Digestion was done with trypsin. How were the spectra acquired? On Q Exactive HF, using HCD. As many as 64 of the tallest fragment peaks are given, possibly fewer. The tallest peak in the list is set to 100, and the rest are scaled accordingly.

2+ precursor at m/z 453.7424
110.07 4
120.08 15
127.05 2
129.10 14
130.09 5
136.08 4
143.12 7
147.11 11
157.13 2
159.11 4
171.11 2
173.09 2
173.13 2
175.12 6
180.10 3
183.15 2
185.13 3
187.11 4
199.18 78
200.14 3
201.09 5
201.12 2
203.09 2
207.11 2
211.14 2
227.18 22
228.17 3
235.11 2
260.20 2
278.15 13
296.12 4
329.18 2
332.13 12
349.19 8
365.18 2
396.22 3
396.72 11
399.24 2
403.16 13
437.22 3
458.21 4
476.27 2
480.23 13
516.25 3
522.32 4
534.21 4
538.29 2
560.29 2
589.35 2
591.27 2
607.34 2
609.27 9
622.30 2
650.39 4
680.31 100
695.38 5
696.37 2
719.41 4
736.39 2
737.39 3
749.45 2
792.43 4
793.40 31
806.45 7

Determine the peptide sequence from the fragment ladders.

A precursor at m/z 453.7424 with charge 2+ means a neutral mass of 905.470 Da.

y ladder from the C-terminus, baseline water + proton = 19.018:
y1 147.11: +128.09 = K
y2 278.15: +131.04 = M
y3 349.19: +71.04 = A
y4 480.23: +131.04 = M
y5 609.27: +129.04 = E
y6 680.31: +71.04 = A
y7 793.40: +113.09 = L/I
Mass difference, last y ion to MH+: 113.08 = L/I

The matching peptide is LLAEMAMK; 905.471 Da is its calculated mass. The masses do not tell L from I, so that choice is not read from the ladders.

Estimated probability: 0.99
Fragment annotation: 129.10 (y1-H2O); 130.09 (y1-NH3); 147.11 (y1); 157.13 (internal-LA-CO); 173.09 (internal-AE-CO); 185.13 (internal-LA); 199.18 (a2); 201.09 (internal-AE); 203.09 (internal-MA); 227.18 (b2); 278.15 (y2); 332.13 (internal-AEM); 349.19 (y3); 403.16 (internal-AEMA); 480.23 (y4); 591.27 (y5-H2O); 609.27 (y5); 680.31 (y6); 793.40 (y7)